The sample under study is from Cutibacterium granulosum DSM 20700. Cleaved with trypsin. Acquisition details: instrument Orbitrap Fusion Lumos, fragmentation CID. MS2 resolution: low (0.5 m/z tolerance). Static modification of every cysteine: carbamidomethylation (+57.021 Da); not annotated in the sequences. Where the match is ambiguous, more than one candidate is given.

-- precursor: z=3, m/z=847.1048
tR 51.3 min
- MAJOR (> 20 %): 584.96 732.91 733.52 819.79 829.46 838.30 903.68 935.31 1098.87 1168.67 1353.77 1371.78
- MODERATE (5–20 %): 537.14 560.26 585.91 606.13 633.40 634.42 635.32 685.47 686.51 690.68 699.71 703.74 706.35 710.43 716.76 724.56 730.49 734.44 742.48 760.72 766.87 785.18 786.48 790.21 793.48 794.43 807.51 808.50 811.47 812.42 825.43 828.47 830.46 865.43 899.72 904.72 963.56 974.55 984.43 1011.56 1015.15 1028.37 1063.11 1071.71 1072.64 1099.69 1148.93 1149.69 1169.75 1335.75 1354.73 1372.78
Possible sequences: {"ELTPTEATGEKVDPPAGLPTVSMAK": "strong"}
Modified residues: none
Theoretical neutral mass: 2538.2887 Da
Precursor mass error: +1.5 ppm
Share of listed intensity explained: 61%
Measured neutral mass: 2538.293 Da
Assignments:
* 733.52 = y7
* 903.68 = y9
* 974.55 = y10
* 1071.71 = y11
* 1168.67 = y12
* 584.96 = y12++
* 899.72 = y18++
* 935.31 = y19++
* 1098.87 = y22++
* 732.91 = y22+++
* 742.48 = b7
* 1371.78 = b13
* 686.51 = b13++
* 828.47 = y8-H2O
* 829.46 = y8-NH3
* 633.40 = y13-H2O++
* 825.43 = b8-H2O
* 1011.56 = b10-H2O
* 1353.77 = b13-H2O
* 734.44 = y7 iso1
* 830.46 = y8-NH3 iso1
* 904.72 = y9 iso1
* 1169.75 = y12 iso1
* 1354.73 = b13-H2O iso1
* 1372.78 = b13 iso1